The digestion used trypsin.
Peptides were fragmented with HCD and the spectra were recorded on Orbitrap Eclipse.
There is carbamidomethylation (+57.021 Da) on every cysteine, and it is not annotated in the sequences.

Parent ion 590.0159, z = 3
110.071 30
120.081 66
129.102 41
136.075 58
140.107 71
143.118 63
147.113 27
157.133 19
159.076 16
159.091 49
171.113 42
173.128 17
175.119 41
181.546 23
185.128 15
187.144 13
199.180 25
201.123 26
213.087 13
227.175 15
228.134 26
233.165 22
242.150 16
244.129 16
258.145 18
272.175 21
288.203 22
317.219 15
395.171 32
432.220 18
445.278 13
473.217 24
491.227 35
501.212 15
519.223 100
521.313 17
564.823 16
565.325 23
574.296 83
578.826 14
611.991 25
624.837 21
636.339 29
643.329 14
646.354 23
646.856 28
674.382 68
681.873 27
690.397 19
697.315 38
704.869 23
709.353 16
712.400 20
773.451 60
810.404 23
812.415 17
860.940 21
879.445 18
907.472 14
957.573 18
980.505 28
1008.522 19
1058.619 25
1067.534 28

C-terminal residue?
K, lysine.

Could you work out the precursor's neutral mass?
It is 1767.026 Da, since (m/z − 1.00728) × 3 gives that value.

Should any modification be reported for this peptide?
Yes, specifically propionylation on K9.

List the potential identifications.
- GLVQALQTK[Propionyl]VTQQGLK [fairly high, 90%]

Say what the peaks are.
147.113: y1+ +K, 317.219: y3+ +GL, 445.278: y4+ +Q, 674.382: y6+ +TQ, 773.451: y7+ +V, 957.573: y8+ +K[Propionyl], 1058.619: y9+ +T, 171.113: b2+ +GL, 129.102: y1-H2O+, 143.118: a2+

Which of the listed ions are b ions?
b2.

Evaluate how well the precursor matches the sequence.
Expected m/z 590.0158; deviation +0.2 ppm.

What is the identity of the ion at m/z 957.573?
For m/z 957.573, the assignment is y8+: the last 8 residues (KVTQQGLK), charge 1+.

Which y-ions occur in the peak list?
y1, y3, y4, y6, y7, y8 and y9.